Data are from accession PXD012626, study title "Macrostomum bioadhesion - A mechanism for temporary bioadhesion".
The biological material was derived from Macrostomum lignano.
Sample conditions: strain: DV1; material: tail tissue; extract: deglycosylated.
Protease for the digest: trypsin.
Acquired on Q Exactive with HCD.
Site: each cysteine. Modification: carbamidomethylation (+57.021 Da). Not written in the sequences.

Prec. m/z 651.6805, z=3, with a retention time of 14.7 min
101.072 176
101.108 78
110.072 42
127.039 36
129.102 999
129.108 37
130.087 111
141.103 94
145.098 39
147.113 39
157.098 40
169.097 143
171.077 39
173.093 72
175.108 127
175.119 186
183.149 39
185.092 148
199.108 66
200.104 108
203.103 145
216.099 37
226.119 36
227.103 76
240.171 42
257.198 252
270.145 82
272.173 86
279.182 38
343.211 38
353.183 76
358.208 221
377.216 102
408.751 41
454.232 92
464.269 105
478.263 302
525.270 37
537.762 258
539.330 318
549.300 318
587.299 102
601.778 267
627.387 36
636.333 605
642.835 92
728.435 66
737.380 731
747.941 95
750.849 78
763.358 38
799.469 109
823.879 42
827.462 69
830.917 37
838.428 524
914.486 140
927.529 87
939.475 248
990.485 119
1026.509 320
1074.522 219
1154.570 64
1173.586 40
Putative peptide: KKPATTTAQSTTTSATTTR (almost certain)
Modifications: none
Monoisotopic mass: 1952.0174 Da
Share of listed intensity explained: 67%
Bond coverage: 13 of 18
Protein: VWFD domain-containing protein (BOX15_Mlig013356g1, A0A267GKY7)
Position in protein: 2104-2122
Order not fixed by the main ion series: P3-T6
Assignments: imm(Q) at 101.07, a1 at 101.11, b2²⁺ at 129.10, internal PA-CO at 141.10, internal AT-CO at 145.10, internal PA at 169.10, internal AT at 173.09, internal TT-CO at 175.11, y1 at 175.12, internal TT-H2O at 185.09, internal AQ at 200.10, internal TT at 203.10, internal QS at 216.10, b2-NH3 at 240.17, b2 at 257.20, internal PAT at 270.15, y3 at 377.22, b9²⁺ at 464.27, y4 at 478.26, y5 at 549.30, b6 at 627.39, y6 at 636.33, b7 at 728.44, y7 at 737.38, b8 at 799.47, y8 at 838.43, b9 at 927.53, y9 at 939.48, y10 at 1026.51, y11 at 1154.57